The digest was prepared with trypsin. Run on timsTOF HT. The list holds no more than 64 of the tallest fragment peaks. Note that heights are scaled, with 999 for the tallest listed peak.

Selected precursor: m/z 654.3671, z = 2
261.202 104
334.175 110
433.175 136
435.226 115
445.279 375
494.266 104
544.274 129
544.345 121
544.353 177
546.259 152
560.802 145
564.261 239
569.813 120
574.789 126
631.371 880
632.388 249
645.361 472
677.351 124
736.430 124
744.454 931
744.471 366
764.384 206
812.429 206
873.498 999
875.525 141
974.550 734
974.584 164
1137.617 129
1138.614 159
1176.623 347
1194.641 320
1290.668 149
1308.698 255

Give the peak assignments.
445.279 y4; 544.345 y5 +V; 631.371 y6 +S; 744.454 y7 +L; 873.498 y8 +E; 974.550 y9 +T; 1137.617 y10 +Y; 1194.641 y11 +G; 334.175 b3 +IGY; 435.226 b4 +T; 564.261 b5 +E; 677.351 b6 +L; 764.384 b7 +S; 560.802 y10-NH3(2+); 1176.623 y11-H2O; 546.259 b5-H2O; 645.361 precursor-H2O(2+); 1138.614 y10 M+1

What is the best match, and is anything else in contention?
IGYTELSVGQLK
Chance of being right: 0.99

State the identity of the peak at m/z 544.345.
m/z 544.345 represents y5, namely the last 5 residues (VGQLK), charge 1+.

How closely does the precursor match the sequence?
That is an error of +4.9 ppm, since the calculated m/z is 654.3639.

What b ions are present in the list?
b3, b4, b5, b6 and b7.